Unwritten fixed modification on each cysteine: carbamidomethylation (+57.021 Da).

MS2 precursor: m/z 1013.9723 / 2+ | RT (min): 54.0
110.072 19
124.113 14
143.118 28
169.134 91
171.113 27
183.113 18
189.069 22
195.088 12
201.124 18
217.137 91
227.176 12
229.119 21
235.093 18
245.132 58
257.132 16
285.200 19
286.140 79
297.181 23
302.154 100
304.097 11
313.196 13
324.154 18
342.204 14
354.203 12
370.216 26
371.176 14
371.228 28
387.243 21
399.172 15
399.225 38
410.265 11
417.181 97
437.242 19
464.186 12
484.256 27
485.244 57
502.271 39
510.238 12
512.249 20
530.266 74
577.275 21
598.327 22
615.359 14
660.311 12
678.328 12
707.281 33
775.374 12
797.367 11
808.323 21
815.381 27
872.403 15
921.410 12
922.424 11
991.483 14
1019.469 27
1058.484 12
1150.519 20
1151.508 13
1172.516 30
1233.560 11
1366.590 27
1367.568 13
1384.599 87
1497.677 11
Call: IMGLDLPDGGHLTHGFMTD 0.98
Modifications: none; Theoretical neutral mass: 2025.9288 Da; Bonds covered: 10 of 18; Organism: Homo sapiens
Peak labels: [(235.09, "y2"), (707.28, "y6"), (808.32, "y7"), (921.41, "y8"), (1058.48, "y9"), (1172.52, "y11"), (1384.60, "y13"), (1497.68, "y14"), (245.13, "b2"), (302.15, "b3"), (530.27, "b5"), (1366.59, "y13-H2O"), (512.25, "b5-H2O"), (217.14, "a2"), (502.27, "a5"), (286.14, "internal GLD"), (342.20, "internal LDL"), (399.23, "internal GLDL"), (417.18, "internal MGLD"), (464.19, "internal PDGGH"), (577.28, "internal PDGGHL"), (110.07, "immonium H")]

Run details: The sample is from Homo sapiens. Precursor fragmentation: HCD.